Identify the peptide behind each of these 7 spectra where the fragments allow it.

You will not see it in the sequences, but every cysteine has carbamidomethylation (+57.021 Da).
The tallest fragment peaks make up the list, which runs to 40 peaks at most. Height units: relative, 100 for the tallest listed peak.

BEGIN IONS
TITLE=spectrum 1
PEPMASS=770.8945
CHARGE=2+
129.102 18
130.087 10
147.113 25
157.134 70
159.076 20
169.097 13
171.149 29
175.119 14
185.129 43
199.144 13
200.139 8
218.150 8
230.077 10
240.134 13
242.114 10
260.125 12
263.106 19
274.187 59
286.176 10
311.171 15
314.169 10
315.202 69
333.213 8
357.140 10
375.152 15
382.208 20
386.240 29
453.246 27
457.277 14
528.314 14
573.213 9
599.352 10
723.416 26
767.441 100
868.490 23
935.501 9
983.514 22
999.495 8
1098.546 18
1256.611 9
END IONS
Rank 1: VVDNIEM[Oxidation]PGHVSVK via the M+1 peak
Estimated confidence: 0.75
Peaks accounted for:
147.113  y1
333.213  y3
723.416  y7
999.495  y9
199.144  b2
314.169  b3
129.102  y1-18
130.087  y1-17
315.202  y3-18
935.501  y9-64
171.149  a2
286.176  a3

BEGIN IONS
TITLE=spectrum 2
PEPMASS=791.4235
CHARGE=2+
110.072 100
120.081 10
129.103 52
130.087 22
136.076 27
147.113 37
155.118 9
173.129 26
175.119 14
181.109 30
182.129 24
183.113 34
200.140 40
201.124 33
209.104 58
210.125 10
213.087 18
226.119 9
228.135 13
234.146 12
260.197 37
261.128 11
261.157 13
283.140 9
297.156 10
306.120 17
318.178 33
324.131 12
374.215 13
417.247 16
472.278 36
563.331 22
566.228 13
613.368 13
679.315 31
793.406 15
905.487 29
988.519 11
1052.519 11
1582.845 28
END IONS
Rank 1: HADQNILIM[Oxidation]LVGNK
Estimated confidence: 0.99
Elemental formula: C68H116N20O21S | Termini: one end was not made by the enzyme | Order not fixed by the main ion series: H1-A2, Q4-N5
Peaks accounted for:
147.113  y1
261.157  y2
318.178  y3
417.247  y4
209.104  b2
324.131  b3
566.228  b5
679.315  b6
905.487  b8
1052.519  b9
129.103  y1-18
130.087  y1-17
613.368  y6-64
306.120  b3-18
988.519  b9-64
181.109  a2
200.140  int NI-28
228.135  int NI
261.128  int IM[Oxidation]
110.072  imm H

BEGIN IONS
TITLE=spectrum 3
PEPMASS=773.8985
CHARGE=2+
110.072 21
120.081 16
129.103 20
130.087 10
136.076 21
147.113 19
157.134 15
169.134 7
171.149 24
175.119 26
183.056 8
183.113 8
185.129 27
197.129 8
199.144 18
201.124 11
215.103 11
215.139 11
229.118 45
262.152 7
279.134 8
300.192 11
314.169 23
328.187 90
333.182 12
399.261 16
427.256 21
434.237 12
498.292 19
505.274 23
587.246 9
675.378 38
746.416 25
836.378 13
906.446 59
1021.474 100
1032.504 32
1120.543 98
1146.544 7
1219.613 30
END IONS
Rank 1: LDVVVN[Deamidated]CAGIATASR
Estimated confidence: 0.99
Elemental formula: C64H111N19O23S | Order not fixed by the main ion series: L1-D2, G9-I10, T12-A13
Peaks accounted for:
175.119  y1
262.152  y2
434.237  y4
505.274  y5
675.378  y7
746.416  y8
906.446  y9
1021.474  y10
1120.543  y11
1219.613  y12
229.118  b2
328.187  b3
427.256  b4
201.124  a2
300.192  a3
399.261  a4
157.134  int IA-28
171.149  int VV-28
185.129  int IA
199.144  int VV
215.103  int DV
314.169  int DVV

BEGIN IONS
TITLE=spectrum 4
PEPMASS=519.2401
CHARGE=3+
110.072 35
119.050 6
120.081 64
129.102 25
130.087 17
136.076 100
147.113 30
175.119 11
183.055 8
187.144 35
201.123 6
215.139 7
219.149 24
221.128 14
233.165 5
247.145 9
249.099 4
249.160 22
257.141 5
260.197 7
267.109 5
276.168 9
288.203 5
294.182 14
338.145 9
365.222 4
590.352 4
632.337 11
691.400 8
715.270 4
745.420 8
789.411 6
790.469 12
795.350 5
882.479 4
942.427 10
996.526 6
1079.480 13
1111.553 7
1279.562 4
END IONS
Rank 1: YLAEHFDDEAAFK
Estimated confidence: 0.99
Elemental formula: C72H98N16O23 | Termini: one end was not made by the enzyme | Order not fixed by the main ion series: Y1-L2, A3-E4, D7-A10
Peaks accounted for:
147.113  y1
294.182  y2
365.222  y3
795.350  y7
942.427  y8
1079.480  y9
1279.562  y11
129.102  y1-18
130.087  y1-17
249.160  a2
249.099  int EH-18
267.109  int EH
338.145  int AEH
110.072  imm H
120.081  imm F
136.076  imm Y

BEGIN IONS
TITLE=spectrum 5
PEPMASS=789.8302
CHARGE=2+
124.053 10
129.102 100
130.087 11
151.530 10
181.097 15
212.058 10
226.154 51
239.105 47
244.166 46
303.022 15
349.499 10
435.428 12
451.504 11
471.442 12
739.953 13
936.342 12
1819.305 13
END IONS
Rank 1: KENGDEGASEDSDPK via the M+1 peak
Estimated confidence: 0.50
Other candidates: KEN[Deamidated]GDEGASEDSDPK 0.05
The extra dalton could be deamidation or an isotope peak.
Peaks accounted for under the best match:
244.166  y2
129.102  y1-18
130.087  y1-17
226.154  y2-18

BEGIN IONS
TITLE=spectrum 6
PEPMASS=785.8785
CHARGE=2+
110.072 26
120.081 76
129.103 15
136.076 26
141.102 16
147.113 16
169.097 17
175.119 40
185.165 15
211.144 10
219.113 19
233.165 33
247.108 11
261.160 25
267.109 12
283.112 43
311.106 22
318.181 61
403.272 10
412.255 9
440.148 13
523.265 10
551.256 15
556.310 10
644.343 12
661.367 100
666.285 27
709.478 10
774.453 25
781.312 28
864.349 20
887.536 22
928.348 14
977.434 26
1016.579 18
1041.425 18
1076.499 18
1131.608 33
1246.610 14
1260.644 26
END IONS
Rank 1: M[Oxidation]YEDELIPLFER
Estimated confidence: 0.99
Elemental formula: C71H107N15O23S | Termini: one end was not made by the enzyme | Order not fixed by the main ion series: M1-Y2, P8-E11
Peaks accounted for:
175.119  y1
661.367  y5
774.453  y6
887.536  y7
1016.579  y8
1131.608  y9
1260.644  y10
311.106  b2
440.148  b3
644.343  y5-17
247.108  b2-64
283.112  a2
211.144  int IP
233.165  int LF-28
261.160  int LF
120.081  imm F
136.076  imm Y

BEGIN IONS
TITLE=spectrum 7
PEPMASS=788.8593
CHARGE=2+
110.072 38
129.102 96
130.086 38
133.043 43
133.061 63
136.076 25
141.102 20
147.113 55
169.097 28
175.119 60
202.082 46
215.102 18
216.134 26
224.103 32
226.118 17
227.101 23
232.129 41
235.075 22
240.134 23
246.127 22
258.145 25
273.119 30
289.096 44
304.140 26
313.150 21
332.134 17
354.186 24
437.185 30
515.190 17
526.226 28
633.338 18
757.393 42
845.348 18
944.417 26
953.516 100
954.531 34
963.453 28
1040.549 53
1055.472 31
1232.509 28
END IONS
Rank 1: SKDPECQVGACIVN
Estimated confidence: 0.90
Elemental formula: C63H105N19O24S2 | Termini: one end was not made by the enzyme | Order not fixed by the main ion series: S1-K2, D3-Q7, G9-C11
Peaks accounted for:
133.061  y1
232.129  y2
216.134  b2
845.348  b7
944.417  b8
1232.509  b11
215.102  y2-17
313.150  b3-18
133.043  imm C(cam)

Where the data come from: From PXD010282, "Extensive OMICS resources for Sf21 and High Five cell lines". Species in the dataset: Spodoptera frugiperda and Trichoplusia ni. Proteins were digested with trypsin. Charge deconvolution was applied to those fragments whose charge was readable.